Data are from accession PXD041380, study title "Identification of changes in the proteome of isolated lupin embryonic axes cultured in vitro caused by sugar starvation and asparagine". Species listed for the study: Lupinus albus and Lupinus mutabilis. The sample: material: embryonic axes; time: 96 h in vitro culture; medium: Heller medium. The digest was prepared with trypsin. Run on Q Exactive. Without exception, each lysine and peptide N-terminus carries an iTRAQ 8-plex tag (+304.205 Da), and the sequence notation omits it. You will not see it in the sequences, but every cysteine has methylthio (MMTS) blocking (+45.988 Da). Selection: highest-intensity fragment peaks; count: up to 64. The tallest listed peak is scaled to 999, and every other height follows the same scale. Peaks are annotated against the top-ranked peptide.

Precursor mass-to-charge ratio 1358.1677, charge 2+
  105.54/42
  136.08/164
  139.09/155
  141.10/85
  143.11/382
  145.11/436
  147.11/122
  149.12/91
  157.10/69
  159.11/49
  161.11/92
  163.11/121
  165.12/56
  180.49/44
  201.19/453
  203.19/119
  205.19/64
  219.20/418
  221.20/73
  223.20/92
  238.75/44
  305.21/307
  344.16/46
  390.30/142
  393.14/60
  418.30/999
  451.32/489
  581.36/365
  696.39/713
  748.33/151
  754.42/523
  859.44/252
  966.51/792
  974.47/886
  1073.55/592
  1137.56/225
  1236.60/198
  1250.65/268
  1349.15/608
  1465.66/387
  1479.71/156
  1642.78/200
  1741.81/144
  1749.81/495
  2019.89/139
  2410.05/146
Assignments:
ion	m/z
y1	451.32
y4	754.42
y6	966.51
y8	1137.56
y9	1250.65
y11	1479.71
y12	1642.78
b1	418.30
b2	581.36
b3	696.39
b4	859.44
b5	974.47
b6	1073.55
b7	1236.60
b9	1465.66
b12	1749.81
a1	390.30
precursor-18^2	1349.15
imm. Y	136.08
intact tag	305.21
Possible sequences:
#1 IYDYDVYNDLGNPDSSEK (0.99)
Elemental formula: C106[13C]14H179N27[15N]2O42
Precursor error: +1.3 ppm
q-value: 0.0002
Precursor neutral mass: 2714.321 Da
Residues whose order the peaks leave open: N8-D9, G11-N12, P13-D14, S15-E17